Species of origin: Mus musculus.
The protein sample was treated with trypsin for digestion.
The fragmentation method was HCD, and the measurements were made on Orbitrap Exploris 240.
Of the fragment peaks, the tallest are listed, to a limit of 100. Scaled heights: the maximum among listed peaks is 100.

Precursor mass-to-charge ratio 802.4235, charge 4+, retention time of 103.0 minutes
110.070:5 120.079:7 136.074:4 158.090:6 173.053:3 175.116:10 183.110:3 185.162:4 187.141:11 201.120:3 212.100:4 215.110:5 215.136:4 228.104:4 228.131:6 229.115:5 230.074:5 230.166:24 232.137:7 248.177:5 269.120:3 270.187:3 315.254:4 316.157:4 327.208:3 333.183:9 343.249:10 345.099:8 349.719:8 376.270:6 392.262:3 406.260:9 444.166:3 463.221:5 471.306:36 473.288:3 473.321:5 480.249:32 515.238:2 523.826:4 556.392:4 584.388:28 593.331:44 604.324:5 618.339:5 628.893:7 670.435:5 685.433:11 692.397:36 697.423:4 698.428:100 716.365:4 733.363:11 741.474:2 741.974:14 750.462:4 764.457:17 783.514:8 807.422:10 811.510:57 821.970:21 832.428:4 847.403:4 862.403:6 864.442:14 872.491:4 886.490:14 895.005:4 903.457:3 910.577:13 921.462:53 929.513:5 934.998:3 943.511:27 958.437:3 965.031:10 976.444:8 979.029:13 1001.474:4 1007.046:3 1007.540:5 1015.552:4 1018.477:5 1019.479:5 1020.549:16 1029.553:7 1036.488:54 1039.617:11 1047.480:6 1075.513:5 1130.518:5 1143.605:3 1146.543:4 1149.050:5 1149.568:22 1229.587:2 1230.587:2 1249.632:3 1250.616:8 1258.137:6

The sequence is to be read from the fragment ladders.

For precursor m/z 802.4235 and charge 4+: neutral mass 3205.665 Da.

The y series goes from the C-terminus, and its starting value is water plus a proton (19.018):
y1 175.116: +156.098 = R
y2 232.137: +57.021 = G
y3 333.183: +101.046 = T
y4 480.249: +147.066 = F
y5 593.331: +113.082 = L/I
y6 692.397: +99.066 = V
y7 807.422: +115.025 = D
y8 864.442: +57.020 = G
y9 921.462: +57.020 = G
y10 1036.488: +115.026 = D
y11 1149.568: +113.080 = L/I
y12 1250.616: +101.048 = T
The gap from the last y ion to the whole peptide (MH+) is 1956.06, which corresponds to a gap (residues unknown)

b ladder from the N-terminus, baseline proton = 1.007:
b1 343.249: +342.242 = L/I with the terminal +229.16
b2 471.306: +128.057 = Q
b3 584.388: +113.082 = L/I
b4 698.428: +114.040 = N
b5 811.510: +113.082 = L/I
b6 910.577: +99.067 = V
b7 1039.617: +129.040 = E

From b 1039.617, y 1250.616 and the neutral mass: 917.45 = a gap (residues unknown)

Together the steps give (+229.16)-LQLNLVE<917.45>TLDGGDVLFTGR, with each open stretch written as its mass. I and L are not distinguished.

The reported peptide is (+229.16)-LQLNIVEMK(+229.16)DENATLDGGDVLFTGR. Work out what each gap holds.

- MK(+229.16)DENA: calculated 917.448, observed 917.45
Its calculated mass is 3205.706 Da, and the precursor gives 3205.665.

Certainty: 99%
Peak identities:
120.08  immonium F
158.09  y1-NH3
173.05  DG internal
175.12  y1
187.14  TL-CO internal
201.12  VE-CO internal
215.11  y2-NH3
215.14  TL internal
228.13  LN internal
229.12  VE internal
230.07  DGG internal
230.17  whole tag
232.14  y2
315.25  a1
316.16  y3-NH3
333.18  y3
343.25  b1
345.10  DGGD internal
463.22  y4-NH3
471.31  b2
480.25  y4
556.39  a3
584.39  b3
593.33  y5
604.32  MK(+229.16)D internal
618.34  EMK(+229.16) internal
670.44  a4
692.40  y6
698.43  b4
716.37  K(+229.16)DEN internal
733.36  EMK(+229.16)D internal
764.46  b9++
783.51  a5
807.42  y7
811.51  b5
821.97  b10++
864.44  y8
886.49  b11++
903.46  y9-H2O
910.58  b6
921.46  y9
935.00  b12-NH3++
943.51  b12++
979.03  b13++
1018.48  y10-H2O
1019.48  y10-H2O M+1
1020.55  b14-H2O++
1029.55  b14++
1036.49  y10
1039.62  b7
1143.61  b16++
1149.05  y19++
1149.57  y11
1249.63  b19-NH3++
1250.62  y12
1258.14  b19++